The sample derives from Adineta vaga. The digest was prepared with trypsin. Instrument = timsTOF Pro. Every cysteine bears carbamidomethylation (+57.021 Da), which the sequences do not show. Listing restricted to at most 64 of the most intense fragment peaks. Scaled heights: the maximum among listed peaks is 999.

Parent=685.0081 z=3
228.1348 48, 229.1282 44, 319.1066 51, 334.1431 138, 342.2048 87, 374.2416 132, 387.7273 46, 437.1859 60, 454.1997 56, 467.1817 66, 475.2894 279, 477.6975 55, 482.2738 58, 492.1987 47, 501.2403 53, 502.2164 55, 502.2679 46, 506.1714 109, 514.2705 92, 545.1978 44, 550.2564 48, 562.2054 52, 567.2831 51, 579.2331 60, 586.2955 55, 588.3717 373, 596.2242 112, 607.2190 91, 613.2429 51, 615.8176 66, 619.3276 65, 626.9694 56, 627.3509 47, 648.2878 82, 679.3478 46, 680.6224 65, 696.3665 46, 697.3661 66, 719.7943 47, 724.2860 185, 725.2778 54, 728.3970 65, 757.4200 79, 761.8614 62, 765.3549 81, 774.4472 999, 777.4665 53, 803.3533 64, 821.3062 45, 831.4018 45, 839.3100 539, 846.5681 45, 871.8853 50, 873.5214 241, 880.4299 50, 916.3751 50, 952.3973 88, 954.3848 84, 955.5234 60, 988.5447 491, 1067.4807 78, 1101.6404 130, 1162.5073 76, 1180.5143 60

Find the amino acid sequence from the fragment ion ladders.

The precursor sits at m/z 685.0081 with charge 3+, so the neutral mass is 2052.002 Da.

Stepping through the y ions from the C-terminus, beginning from water plus a proton (19.018):
y 374.2416: +355.2238 = a gap, left open
y 475.2894: +101.0478 = T
y 588.3717: +113.0823 = L/I
y 774.4472: +186.0755 = W
y 873.5214: +99.0742 = V
y 988.5447: +115.0233 = D
y 1101.6404: +113.0957 = L/I
MH+ - last y ion: 951.37 = a gap, left open

b ladder from the N-terminus, baseline proton = 1.007:
b 334.1431: +333.1358 = possibly F + W (order not shown)
b 596.2242: +262.0811 = possibly D + F, or D + M(+15.99), or M + M (order not shown)
b 724.2860: +128.0618 = Q
b 839.3100: +115.0240 = D
b 952.3973: +113.0873 = L/I
b 1180.5143: +228.1170 = possibly D + L/I, or E + V (order not shown)

Putting the steps together: [333.1358][262.0811]QDLLDVWLT[355.2238]. This is not a full sequence. L = Leu or Ile.

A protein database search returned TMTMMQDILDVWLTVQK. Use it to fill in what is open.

333.1358 = TMT (calculated 333.136)
262.0811 = MM (calculated 262.081)
355.2238 = VQK (calculated 355.222)
The peptide's calculated mass is 2052.009 Da.

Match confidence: 0.99
Identified fragments: y3 +VQK at 374.2416 | y4 +T at 475.2894 | y5 +L at 588.3717 | y6 +W at 774.4472 | y6(2+) at 387.7273 | y7 +V at 873.5214 | y8 +D at 988.5447 | y9 +L at 1101.6404 | b3 +TMT at 334.1431 | b5 +MM at 596.2242 | b6 +Q at 724.2860 | b7 +D at 839.3100 | b8 +I at 952.3973 | b10 +LD at 1180.5143 | y6-NH3 at 757.4200 | b7-H2O at 821.3062 | b10-H2O at 1162.5073 | parent-NH3(3+) at 679.3478 | internal-VQ at 228.1348 | internal-DIL at 342.2048 | internal-TMMQ at 492.1987 | internal-MMQD at 506.1714 | internal-LDVW at 514.2705